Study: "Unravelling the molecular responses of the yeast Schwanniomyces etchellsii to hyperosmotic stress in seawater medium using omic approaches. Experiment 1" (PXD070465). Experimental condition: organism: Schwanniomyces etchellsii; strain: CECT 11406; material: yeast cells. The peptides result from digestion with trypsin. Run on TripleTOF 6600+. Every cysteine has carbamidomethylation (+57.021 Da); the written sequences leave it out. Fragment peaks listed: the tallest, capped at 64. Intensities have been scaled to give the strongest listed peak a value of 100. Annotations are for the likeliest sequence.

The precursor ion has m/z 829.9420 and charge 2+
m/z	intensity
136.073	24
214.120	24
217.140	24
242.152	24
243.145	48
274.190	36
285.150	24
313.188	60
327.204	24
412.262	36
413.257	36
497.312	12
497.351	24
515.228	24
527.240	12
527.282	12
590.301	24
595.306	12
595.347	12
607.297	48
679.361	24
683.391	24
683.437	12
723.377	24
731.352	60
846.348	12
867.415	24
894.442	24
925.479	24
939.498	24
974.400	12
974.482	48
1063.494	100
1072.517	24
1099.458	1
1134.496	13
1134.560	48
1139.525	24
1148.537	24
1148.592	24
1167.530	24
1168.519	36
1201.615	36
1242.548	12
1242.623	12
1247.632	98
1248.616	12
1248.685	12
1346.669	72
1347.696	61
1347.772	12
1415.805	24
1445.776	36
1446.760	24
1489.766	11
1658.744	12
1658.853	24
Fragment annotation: b2 (214.120), b3 (313.188), b4 (412.262), y5 (607.297), y13²⁺ (723.377), y9 (1063.494), y10 (1134.560), y11 (1247.632), y12 (1346.669), b13-H2O (1347.696), y13 (1445.776)
Putative peptide: NVVVLANDLNPESFK (0.90)
Chemical formula: C74H119N19O24; Theoretical neutral mass: 1657.8675 Da; Matched intensity: 37%; Bonds covered: 6 of 14; Stretches of unproven order: N1-V2, N7-N10, P11-K15